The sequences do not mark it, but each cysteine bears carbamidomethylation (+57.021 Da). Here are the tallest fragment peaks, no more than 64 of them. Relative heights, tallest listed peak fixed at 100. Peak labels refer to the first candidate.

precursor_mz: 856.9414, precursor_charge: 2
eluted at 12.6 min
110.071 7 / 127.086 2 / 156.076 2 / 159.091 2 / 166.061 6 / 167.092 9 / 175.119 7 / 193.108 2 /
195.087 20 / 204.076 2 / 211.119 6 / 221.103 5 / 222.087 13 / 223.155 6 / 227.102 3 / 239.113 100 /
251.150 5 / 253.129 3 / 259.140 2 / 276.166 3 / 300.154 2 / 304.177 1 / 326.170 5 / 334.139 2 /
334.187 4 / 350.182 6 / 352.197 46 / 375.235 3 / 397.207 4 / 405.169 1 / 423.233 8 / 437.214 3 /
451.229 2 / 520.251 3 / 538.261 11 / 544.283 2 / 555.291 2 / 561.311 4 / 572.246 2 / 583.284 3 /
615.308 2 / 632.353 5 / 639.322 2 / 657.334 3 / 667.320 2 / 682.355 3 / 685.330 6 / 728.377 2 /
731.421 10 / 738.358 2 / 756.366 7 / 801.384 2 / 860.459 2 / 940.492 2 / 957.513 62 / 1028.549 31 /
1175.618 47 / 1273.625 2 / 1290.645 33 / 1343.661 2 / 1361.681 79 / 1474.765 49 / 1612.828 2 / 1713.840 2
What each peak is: 175.12 (y1); 276.17 (y2); 375.24 (y3); 561.31 (y4); 632.35 (y5); 731.42 (y6); 860.46 (y7); 957.51 (y8); 1028.55 (y9); 1175.62 (y10); 1290.65 (y11); 1361.68 (y12); 1474.77 (y13); 239.11 (b2); 352.20 (b3); 423.23 (b4); 538.26 (b5); 685.33 (b6); 756.37 (b7); 259.14 (y2-17); 544.28 (y4-17); 940.49 (y8-17); 1273.63 (y11-17); 1343.66 (y12-18); 221.10 (b2-18); 334.19 (b3-18); 520.25 (b5-18); 667.32 (b6-18); 738.36 (b7-18); 211.12 (a2); 657.33 (a6); 223.16 (internal HI-28); 227.10 (internal PE); 251.15 (internal HI); 300.15 (internal IAD); 326.17 (internal PEV); 334.14 (internal ADF); 397.21 (internal APEV); 437.21 (internal HIAD); 583.28 (internal PEVAW); 682.36 (internal PEVAWV); 110.07 (Imm-H); 159.09 (Imm-W)
Ranking:
1) THIADFAPEVAWVTR (confidence 99%)
Cleavages seen: 13 of 14
Order not fixed by the main ion series: T1-H2

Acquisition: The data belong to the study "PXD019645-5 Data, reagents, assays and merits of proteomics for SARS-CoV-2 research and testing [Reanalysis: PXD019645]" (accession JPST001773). Digestion protease: trypsin. Instrument | Orbitrap Fusion Lumos.